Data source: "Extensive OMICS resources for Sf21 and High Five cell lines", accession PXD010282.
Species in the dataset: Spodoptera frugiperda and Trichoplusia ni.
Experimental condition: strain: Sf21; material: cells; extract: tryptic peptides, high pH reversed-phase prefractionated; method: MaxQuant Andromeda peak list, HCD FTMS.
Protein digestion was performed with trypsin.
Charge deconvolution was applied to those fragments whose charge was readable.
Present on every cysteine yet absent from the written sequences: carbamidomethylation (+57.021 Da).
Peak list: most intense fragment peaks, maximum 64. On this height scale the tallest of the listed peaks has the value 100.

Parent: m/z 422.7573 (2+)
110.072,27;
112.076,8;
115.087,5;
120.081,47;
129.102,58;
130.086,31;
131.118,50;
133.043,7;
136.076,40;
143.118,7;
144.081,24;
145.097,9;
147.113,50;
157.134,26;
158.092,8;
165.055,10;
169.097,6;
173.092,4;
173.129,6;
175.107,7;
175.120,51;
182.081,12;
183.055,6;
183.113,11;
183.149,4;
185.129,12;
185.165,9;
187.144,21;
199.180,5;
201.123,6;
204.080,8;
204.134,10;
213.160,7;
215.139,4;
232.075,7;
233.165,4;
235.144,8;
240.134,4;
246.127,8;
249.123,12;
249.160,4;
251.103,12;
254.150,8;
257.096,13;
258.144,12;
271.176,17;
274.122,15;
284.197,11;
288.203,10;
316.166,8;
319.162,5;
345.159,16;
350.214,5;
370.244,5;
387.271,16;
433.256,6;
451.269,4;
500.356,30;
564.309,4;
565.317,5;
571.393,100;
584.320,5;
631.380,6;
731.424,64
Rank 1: LCALVIR
Chance of being right: 0.99
Formula: C37H69N11O9S | Error: +0.0 ppm | Explained intensity: 35% | Bonds covered: 6 of 6 | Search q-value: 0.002 | Neutral mass: 843.500 Da
Labelled peaks:
110.072,27 none;
112.076,8 none;
115.087,5 none;
120.081,47 none;
129.102,58 none;
130.086,31 none;
131.118,50 none;
133.043,7 C(cam) immonium;
136.076,40 none;
143.118,7 none;
144.081,24 none;
145.097,9 none;
147.113,50 none;
157.134,26 none;
158.092,8 y1-NH3;
165.055,10 none;
169.097,6 none;
173.092,4 none;
173.129,6 none;
175.107,7 none;
175.120,51 y1;
182.081,12 none;
183.055,6 none;
183.113,11 none;
183.149,4 none;
185.129,12 none;
185.165,9 none;
187.144,21 none;
199.180,5 none;
201.123,6 none;
204.080,8 none;
204.134,10 none;
213.160,7 none;
215.139,4 none;
232.075,7 none;
233.165,4 none;
235.144,8 none;
240.134,4 none;
246.127,8 a2;
249.123,12 none;
249.160,4 none;
251.103,12 none;
254.150,8 none;
257.096,13 none;
258.144,12 none;
271.176,17 y2-NH3;
274.122,15 b2;
284.197,11 internal ALV;
288.203,10 y2;
316.166,8 none;
319.162,5 none;
345.159,16 b3;
350.214,5 none;
370.244,5 y3-NH3;
387.271,16 y3;
433.256,6 none;
451.269,4 none;
500.356,30 y4;
564.309,4 none;
565.317,5 none;
571.393,100 y5;
584.320,5 none;
631.380,6 none;
731.424,64 y6